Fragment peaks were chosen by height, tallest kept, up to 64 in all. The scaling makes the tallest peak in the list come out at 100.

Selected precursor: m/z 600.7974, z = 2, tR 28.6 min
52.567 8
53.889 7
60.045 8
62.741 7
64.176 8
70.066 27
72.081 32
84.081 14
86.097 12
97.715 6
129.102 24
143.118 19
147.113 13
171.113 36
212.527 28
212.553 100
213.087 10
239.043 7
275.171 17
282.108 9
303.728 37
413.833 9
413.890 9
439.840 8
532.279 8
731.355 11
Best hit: VASPDQAAADGAK
Conf.: 0.90
Other candidates: none found
Elemental formula: C49H81N15O20; Calculated mass: 1199.5782 Da; Precursor error: +1.7 ppm; Species: Fructobacillus tropaeoli; Measured neutral mass: 1199.580 Da
Fragment annotation: 147.11 is y1; 275.17 is y3; 171.11 is b2; 129.10 is y1-H2O; 143.12 is a2; 60.05 is Imm-S; 70.07 is Imm-P; 72.08 is Imm-V; 84.08 is Imm-K-NH3

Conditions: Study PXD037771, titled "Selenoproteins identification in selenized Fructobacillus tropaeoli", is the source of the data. The sample originates from Fructobacillus tropaeoli. Proteins were digested with trypsin. Acquired on Q Exactive HF with HCD.